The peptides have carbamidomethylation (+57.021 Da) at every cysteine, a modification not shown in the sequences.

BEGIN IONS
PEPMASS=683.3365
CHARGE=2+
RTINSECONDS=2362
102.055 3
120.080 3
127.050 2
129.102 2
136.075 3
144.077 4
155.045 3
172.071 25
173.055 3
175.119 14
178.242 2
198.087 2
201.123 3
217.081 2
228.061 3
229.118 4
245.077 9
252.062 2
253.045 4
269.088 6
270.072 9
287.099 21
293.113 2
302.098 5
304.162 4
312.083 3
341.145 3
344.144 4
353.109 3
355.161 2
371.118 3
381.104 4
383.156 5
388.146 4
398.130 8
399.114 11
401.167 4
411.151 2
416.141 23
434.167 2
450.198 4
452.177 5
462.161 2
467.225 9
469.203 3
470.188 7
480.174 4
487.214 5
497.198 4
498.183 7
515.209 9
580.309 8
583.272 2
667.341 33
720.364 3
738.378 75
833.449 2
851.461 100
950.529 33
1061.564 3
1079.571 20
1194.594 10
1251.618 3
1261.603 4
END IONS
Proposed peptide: NGDEVIASLYER
ID confidence: 99%
Monoisotopic mass: 1364.6572 Da
Bond coverage: 11 of 11
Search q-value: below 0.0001
Protein match: DNA-directed RNA polymerase subunit beta' (rpoC, A0A2G9IHY2)
Location: 838-849
Precursor neutral mass: 1364.658 Da
Residues whose order the peaks leave open: none
Ion assignments: imm(E) (102.055); imm(Y) (136.075); a2 (144.077); b2-17 (155.045); b2 (172.071); int. GD (173.055); y1 (175.119); int. SL (201.123); int. DE-28 (217.081); int. EV (229.118); int. DE (245.077); b3-18 (269.088); b3-17 (270.072); b3 (287.099); int. YE (293.113); int. GDE (302.098); y2 (304.162); int. DEV (344.144); a4 (388.146); b4-18 (398.130); b4-17 (399.114); int. GDEV (401.167); b4 (416.141); y3-17 (450.198); y3 (467.225); a5 (487.214); b5-18 (497.198); b5-17 (498.183); b5 (515.209); y4 (580.309); y5 (667.341); y6-18 (720.364); y6 (738.378); y7-18 (833.449); y7 (851.461); y8 (950.529); y9-18 (1061.564); y9 (1079.571); y10 (1194.594); y11 (1251.618)

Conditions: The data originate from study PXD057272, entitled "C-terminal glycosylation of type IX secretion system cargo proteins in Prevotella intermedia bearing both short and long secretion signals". The biological material was derived from Prevotella intermedia ATCC 25611 = DSM 20706. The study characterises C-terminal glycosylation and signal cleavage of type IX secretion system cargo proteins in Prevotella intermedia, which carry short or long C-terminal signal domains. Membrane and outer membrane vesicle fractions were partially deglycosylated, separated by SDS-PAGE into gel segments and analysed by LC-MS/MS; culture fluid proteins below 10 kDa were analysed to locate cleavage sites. Conditions of this sample: strain: ATCC 25611; medium: brain-heart infusion and tryptic soy broth with hemin, vitamin K and cysteine; time: 24 h growth. enzyme=trypsin. The experiment used Orbitrap Fusion Lumos as its mass spectrometer.